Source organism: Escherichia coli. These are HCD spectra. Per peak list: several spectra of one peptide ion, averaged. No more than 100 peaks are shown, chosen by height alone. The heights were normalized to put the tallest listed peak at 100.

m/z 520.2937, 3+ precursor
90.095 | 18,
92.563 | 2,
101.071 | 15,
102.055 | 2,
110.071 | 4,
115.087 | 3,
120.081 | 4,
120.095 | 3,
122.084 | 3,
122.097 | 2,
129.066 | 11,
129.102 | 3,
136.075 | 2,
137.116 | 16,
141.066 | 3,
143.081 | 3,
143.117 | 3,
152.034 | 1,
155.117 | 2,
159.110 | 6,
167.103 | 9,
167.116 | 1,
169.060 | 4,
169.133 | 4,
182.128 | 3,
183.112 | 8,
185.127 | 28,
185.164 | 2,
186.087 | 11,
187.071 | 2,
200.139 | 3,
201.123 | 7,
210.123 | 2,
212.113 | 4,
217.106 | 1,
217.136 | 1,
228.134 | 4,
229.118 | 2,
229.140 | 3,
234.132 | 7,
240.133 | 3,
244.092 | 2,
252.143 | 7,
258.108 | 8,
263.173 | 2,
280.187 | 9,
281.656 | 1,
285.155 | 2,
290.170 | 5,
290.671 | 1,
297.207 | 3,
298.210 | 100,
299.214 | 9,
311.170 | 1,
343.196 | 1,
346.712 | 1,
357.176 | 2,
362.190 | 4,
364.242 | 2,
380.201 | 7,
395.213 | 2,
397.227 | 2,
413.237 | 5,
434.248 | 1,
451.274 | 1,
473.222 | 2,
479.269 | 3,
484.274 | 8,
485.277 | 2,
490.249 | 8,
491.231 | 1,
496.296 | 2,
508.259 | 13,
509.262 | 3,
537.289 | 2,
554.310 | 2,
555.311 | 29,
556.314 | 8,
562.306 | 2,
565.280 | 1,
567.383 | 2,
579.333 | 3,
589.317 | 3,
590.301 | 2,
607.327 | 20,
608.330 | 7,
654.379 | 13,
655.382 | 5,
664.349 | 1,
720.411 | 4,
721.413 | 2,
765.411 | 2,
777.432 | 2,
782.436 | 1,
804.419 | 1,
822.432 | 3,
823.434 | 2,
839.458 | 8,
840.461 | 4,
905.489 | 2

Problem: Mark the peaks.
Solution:
101.07,a2
115.09,internal AA-CO
129.07,b2
143.08,internal AA
167.12,y1-H2O
185.13,y1
186.09,internal GQ
187.07,internal AD
200.14,internal QV-CO
201.12,internal DL-CO
228.13,internal QV
229.12,internal DL
244.09,b3
252.14,internal DK[Label:13C(6)15N(2)]
258.11,internal AAD
285.16,internal GQV
298.21,y2
299.21,y2 M+1
357.18,internal VAAD
362.19,b4-H2O
364.24,internal K[Label:13C(6)15N(2)]QV
380.20,b4
413.24,y3
479.27,internal DK[Label:13C(6)15N(2)]QV
484.27,y4
485.28,y4 M+1
490.25,b5-H2O
491.23,b5-NH3
508.26,b5
509.26,b5 M+1
555.31,y5
556.31,y5 M+1
579.33,a6
589.32,b6-H2O
590.30,b6-NH3
607.33,b6
608.33,b6 M+1
654.38,y6
655.38,y6 M+1
720.41,b7
721.41,b7 M+1
765.41,y7-NH3
777.43,b8
782.44,y7
822.43,y8-NH3
823.43,y8-NH3 M+1
839.46,y8
840.46,y8 M+1
905.49,b9

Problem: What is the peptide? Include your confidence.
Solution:
- GADK[Label:13C(6)15N(2)]QVIGQVAADLR[Label:13C(6)15N(4)] - 0.99

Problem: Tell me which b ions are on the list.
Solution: b2, b3, b4, b5, b6, b7, b8 and b9.

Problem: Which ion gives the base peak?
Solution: At m/z 298.210 the ion is y2, which denotes the last 2 residues (LR), charge 1+.

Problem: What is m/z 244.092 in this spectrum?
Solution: Identity of m/z 244.092: b3 - the first 3 residues (GAD), charge 1+.